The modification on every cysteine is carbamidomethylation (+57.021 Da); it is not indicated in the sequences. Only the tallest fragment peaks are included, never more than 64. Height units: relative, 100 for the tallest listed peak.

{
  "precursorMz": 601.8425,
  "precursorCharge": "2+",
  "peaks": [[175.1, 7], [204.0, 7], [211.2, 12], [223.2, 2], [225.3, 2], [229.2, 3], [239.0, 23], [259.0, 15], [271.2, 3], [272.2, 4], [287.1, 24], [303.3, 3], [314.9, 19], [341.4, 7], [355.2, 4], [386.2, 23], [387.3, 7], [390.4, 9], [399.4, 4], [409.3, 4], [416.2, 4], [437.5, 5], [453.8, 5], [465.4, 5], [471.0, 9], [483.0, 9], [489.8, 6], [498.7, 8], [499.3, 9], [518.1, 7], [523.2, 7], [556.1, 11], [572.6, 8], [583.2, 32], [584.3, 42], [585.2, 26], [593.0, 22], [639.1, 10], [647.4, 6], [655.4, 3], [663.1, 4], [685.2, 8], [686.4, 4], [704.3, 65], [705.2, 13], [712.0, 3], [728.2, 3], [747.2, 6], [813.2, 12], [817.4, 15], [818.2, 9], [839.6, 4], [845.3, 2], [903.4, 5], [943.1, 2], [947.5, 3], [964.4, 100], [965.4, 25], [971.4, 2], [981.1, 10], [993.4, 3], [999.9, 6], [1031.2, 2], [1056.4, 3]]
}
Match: [Delta:H(2)C(2)]-LVFLGEQSVGK
Certainty: very likely
PTMs: an acetaldehyde adduct on the N-terminus | Monoisotopic mass: 1201.6707 Da | Matched intensity: 54% | Cleavages seen: 8 of 10 | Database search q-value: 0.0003 | Measured neutral mass: 1201.670 Da
Fragment matches:
m/z 204.0: y2
m/z 390.4: y4
m/z 518.1: y5
m/z 647.4: y6
m/z 704.3: y7
m/z 817.4: y8
m/z 409.3: y8²⁺
m/z 964.4: y9
m/z 483.0: y9²⁺
m/z 239.0: b2
m/z 386.2: b3
m/z 499.3: b4
m/z 556.1: b5
m/z 685.2: b6
m/z 813.2: b7
m/z 1056.4: b10
m/z 211.2: a2
m/z 971.4: a9
m/z 593.0: precursor-H2O²⁺
m/z 387.3: b3 isotope
m/z 705.2: y7 isotope
m/z 965.4: y9 isotope

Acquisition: Taxonomy: Homo sapiens. Experimental condition: strain: MCF-7; material: cells; extract: immunoprecipitate, in-gel trypsin digest. The protease used was trypsin. The fragment scans are low resolution (about ±0.5 m/z).